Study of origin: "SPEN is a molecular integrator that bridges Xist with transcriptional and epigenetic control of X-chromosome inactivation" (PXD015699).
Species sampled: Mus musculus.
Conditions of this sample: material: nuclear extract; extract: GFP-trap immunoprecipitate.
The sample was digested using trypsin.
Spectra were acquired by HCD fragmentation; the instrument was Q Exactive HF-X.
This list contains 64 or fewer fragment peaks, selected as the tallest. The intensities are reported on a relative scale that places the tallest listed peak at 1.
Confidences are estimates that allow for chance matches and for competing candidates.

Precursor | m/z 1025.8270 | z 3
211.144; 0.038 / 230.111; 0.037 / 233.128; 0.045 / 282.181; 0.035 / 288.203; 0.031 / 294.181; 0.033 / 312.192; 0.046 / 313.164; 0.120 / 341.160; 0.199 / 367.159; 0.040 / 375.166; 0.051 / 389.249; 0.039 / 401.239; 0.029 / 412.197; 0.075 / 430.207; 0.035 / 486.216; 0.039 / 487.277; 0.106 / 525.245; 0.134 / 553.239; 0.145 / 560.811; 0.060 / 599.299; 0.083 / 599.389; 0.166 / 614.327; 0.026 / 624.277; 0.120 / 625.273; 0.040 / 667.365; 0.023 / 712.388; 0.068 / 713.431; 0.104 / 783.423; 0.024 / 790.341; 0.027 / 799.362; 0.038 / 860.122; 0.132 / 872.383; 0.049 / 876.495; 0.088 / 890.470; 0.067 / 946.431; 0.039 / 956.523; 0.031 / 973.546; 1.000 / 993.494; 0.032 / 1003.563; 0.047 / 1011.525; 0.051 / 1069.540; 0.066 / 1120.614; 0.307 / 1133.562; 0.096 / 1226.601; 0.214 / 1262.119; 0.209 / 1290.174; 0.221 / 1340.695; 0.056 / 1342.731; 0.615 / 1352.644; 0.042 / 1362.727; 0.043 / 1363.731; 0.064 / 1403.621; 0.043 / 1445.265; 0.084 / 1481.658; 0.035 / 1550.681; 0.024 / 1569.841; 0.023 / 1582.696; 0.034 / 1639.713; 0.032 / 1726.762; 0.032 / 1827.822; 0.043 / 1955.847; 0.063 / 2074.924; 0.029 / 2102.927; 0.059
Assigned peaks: y2 +IR (288.203) | y3 +T (389.249) | y5 +PL (599.389) | y6 +N (713.431) | y7 +Y (876.495) | y8 +P (973.546) | y8²⁺ (487.277) | y9 +F (1120.614) | y9²⁺ (560.811) | y18²⁺ (1011.525) | y20²⁺ +ED (1133.562) | y21²⁺ +W (1226.601) | y22²⁺ +A (1262.119) | b4 (367.159) | b5 +W (553.239) | b6 +A (624.277) | b13 (1481.658) | b14 +T (1582.696) | b15 +G (1639.713) | b16 +S (1726.762) | b18 +TQ (1955.847) | b19 +F (2102.927) | y8-NH3 (956.523) | a5 (525.245) | a19 (2074.924) | internal-PL (211.144) | internal-PLT-H2O (294.181) | internal-PLT (312.192) | internal-PGW (341.160) | internal-PYN (375.166) | internal-PGWA (412.197)
Hits:
* [-17.0265]-QTPGWAWEDRPSSTGSTQFPYNPLTIR	99%
Modified residues: cyclisation to pyroglutamate on the N-terminus
Chemical formula: C139H199N37O43
Explained intensity: 61%
Bond coverage: 16 of 26
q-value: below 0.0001
Source protein: Nuclear receptor corepressor 1 (Ncor1, Q60974)
Species: Mus musculus
Neutral mass: 3074.459 Da